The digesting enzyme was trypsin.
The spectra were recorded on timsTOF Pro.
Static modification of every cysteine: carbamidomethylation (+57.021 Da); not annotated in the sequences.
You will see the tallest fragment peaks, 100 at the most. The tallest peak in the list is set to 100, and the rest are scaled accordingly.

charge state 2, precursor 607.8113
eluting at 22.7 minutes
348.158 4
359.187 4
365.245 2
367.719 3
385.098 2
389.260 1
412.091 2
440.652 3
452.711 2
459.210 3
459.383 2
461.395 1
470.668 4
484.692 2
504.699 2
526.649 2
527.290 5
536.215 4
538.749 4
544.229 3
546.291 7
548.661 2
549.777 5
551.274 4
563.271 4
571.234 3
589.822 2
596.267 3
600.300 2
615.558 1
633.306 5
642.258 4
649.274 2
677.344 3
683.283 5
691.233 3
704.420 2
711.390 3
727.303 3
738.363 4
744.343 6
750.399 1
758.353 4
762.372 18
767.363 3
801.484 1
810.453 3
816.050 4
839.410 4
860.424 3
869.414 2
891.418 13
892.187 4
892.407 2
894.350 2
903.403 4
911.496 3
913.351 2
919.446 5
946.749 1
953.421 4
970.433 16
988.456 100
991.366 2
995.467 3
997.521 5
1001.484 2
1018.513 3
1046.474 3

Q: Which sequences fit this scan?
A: LIPESEQATAR
Certainty: probable, 90%

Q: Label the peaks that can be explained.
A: 546.29 y5; 762.37 y7; 891.42 y8; 988.46 y9; 551.27 y10++; 744.34 y7-H2O; 970.43 y9-H2O

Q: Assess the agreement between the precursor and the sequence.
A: Error in ppm: -18.3 (calculated m/z 607.8224).

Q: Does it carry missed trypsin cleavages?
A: Missed sites: 0.

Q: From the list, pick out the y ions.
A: y5, y7, y8, y9 and y10.